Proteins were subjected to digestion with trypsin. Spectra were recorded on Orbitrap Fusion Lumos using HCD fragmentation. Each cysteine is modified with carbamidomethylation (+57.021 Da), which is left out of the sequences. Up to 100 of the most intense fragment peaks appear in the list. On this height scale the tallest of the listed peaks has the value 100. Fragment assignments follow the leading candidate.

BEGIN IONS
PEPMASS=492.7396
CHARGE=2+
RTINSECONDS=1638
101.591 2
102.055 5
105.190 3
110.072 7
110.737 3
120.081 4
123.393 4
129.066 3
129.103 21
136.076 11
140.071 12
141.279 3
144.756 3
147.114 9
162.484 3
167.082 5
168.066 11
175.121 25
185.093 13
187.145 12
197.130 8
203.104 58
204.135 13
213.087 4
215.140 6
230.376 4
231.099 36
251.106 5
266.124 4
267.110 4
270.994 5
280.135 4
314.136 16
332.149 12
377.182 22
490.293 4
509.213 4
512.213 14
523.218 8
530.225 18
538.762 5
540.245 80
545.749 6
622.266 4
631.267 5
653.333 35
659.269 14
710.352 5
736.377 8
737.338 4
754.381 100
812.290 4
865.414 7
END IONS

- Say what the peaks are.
  175.121 y1
377.182 y3
540.245 y4
653.333 y5
754.381 y6
231.099 b2
332.149 b3
523.218 y4-NH3
736.377 y6-H2O
865.414 y7-H2O
213.087 b2-H2O
314.136 b3-H2O
203.104 a2
187.145 int(TL-CO)
197.130 int(TL-H2O)
215.140 int(TL)
251.106 int(YS)
102.055 imm. E
136.076 imm. Y

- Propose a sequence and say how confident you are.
  TETLYSDR
How sure: 99%
Alternative assignments: -

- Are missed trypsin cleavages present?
  Missed cleavages: none.

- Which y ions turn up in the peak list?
  y1, y3, y4, y5 and y6.